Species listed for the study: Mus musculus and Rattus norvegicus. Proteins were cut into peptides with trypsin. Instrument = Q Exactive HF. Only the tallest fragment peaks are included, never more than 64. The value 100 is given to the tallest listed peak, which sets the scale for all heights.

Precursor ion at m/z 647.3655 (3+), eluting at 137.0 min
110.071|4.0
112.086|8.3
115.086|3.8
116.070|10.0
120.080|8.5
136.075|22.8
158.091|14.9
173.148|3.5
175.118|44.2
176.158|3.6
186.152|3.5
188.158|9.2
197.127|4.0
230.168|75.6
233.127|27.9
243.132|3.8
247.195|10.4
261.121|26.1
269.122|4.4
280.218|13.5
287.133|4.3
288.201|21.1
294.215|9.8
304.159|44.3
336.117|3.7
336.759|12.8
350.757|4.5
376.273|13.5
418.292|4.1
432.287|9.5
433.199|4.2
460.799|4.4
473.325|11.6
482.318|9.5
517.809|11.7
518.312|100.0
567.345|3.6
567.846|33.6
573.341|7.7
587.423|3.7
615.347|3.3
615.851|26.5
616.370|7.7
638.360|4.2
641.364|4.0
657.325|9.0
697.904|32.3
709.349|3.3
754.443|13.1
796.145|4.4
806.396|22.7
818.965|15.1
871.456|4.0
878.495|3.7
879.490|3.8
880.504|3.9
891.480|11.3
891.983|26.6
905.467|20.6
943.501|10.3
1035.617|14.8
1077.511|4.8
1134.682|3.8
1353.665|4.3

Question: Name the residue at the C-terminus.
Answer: Arginine, written R.

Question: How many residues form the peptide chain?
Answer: Number of residues: 12.

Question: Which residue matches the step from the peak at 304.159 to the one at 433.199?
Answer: It works out to 129.040, which fits glutamate (E) (residue mass 129.043).

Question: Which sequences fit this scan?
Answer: (tmt)-K(tmt)LYGDVPYIEER
Chance of being right: 99%

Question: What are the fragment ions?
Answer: b5++ (518.312) | whole tag (230.168) | y2 (304.159) | y1 (175.118) | b6++ (567.846) | b8++ (697.904) | int PY-CO (233.127) | int PY (261.121) | Imm-Y (136.075) | y6 (806.396) | y7 (905.467) | b10++ (818.965) | y1-NH3 (158.091) | b5 (1035.617) | b9++ (754.443) | b1++ (294.215) | b3++ (432.287) | Imm-R-NH3 (112.086) | b7++ (616.370) | y9 (1077.511) | b2++ (350.757) | b4++ (460.799) | y11 (1353.665) | y2-NH3 (287.133) | y3 (433.199) | p-H2O+++ (641.364) | int VP (197.127) | b6 (1134.682) | int IE (243.132) | b1 (587.423) | int YGD (336.117) | y5 (709.349)

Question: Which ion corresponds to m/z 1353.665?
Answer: Peak m/z 1353.665 -> y11: the last 11 residues (LYGDVPYIEER), charge 1+.

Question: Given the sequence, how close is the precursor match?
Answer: The computed m/z is 647.3680; the error is therefore -3.8 ppm.

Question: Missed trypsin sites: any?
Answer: 1 left uncut: after K1.